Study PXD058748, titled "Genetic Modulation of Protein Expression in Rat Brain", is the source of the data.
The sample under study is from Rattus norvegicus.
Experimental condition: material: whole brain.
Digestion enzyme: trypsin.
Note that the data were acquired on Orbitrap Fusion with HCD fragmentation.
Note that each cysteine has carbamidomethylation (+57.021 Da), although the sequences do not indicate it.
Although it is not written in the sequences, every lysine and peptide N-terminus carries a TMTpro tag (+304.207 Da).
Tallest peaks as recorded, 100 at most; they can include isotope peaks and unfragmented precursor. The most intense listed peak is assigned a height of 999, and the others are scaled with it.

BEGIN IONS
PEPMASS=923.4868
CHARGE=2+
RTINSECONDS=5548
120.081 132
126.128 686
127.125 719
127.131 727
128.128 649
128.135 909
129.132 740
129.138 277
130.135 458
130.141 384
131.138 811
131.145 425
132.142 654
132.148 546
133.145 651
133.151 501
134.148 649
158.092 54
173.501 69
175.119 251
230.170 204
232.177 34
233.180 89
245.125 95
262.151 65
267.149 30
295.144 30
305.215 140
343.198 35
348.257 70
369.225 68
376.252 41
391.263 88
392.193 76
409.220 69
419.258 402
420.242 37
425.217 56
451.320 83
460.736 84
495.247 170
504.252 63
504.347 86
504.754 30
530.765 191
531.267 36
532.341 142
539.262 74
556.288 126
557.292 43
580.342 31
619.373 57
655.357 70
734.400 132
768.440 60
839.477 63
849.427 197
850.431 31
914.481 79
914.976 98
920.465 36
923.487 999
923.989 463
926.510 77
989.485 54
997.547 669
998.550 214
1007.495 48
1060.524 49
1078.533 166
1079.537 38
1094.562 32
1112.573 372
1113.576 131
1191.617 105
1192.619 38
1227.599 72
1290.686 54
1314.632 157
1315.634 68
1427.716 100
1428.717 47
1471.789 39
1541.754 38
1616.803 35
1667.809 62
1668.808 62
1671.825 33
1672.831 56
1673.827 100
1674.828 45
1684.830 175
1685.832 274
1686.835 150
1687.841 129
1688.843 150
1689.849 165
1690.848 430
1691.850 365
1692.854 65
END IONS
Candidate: NLSDDASALVFFSR [99%]
Error: -0.1 ppm | Matched intensity: 82% | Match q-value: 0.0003 | Measured neutral mass: 1844.959 Da
Ion assignments:
923.487	precursor++
128.135	tag reporter
131.138	tag reporter
129.132	tag reporter
127.131	tag reporter
127.125	tag reporter
126.128	tag reporter
997.547	y9
132.142	tag reporter
133.145	tag reporter
128.128	tag reporter
134.148	tag reporter
132.148	tag reporter
133.151	tag reporter
923.989	precursor++ 13C
130.135	tag reporter
131.145	tag reporter
419.258	b1
130.141	tag reporter
1112.573	y10
129.138	tag reporter
175.119	y1
998.550	y9 13C
849.427	b5
1078.533	b8
1314.632	y12
532.341	b2
305.215	whole tag
734.400	b4
120.081	F immonium
1113.576	y10 13C
556.288	y4
1191.617	b9
1427.716	y13
914.976	precursor-NH3++
245.125	y2-NH3
391.263	a1
504.347	a2
914.481	precursor-H2O++
926.510	y8
392.193	y3-NH3
539.262	y4-NH3
1227.599	y11
655.357	y5
409.220	y3
1315.634	y12 13C
262.151	y2
839.477	y7
768.440	y6
619.373	b3
989.485	b7-H2O
1290.686	b10
158.092	y1-NH3
1060.524	b8-H2O
1007.495	b7
1428.717	y13 13C
557.292	y4 13C
1079.537	b8 13C
1192.619	b9 13C
420.242	y7++
920.465	b6
343.198	int(ASAL)
1094.562	y10-H2O
850.431	b5 13C
267.149	int(FF-CO)
295.144	int(FF)